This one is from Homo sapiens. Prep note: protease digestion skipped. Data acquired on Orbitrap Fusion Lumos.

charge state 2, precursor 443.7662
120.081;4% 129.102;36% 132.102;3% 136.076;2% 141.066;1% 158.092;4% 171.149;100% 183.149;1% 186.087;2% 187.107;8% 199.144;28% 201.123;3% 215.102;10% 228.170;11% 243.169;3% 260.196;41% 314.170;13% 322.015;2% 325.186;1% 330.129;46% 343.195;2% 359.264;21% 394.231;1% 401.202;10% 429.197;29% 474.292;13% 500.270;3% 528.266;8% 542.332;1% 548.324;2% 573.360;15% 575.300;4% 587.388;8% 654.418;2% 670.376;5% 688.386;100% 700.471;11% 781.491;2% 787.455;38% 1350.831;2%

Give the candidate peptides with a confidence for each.
VVDVDVKL, probability 0.99

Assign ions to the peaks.
m/z 132.102: y_1
m/z 171.149: a_2
m/z 187.107: VD-CO internal
m/z 199.144: b_2
m/z 215.102: VD internal
m/z 228.170: VK internal
m/z 243.169: y_2-NH3
m/z 260.196: y_2
m/z 314.170: b_3
m/z 330.129: DVD internal
m/z 343.195: DVK internal
m/z 359.264: y_3
m/z 394.231: y_7^2
m/z 429.197: VDVD internal
m/z 474.292: y_4
m/z 500.270: a_5
m/z 528.266: b_5
m/z 573.360: y_5
m/z 670.376: y_6-H2O
m/z 688.386: y_6
m/z 787.455: y_7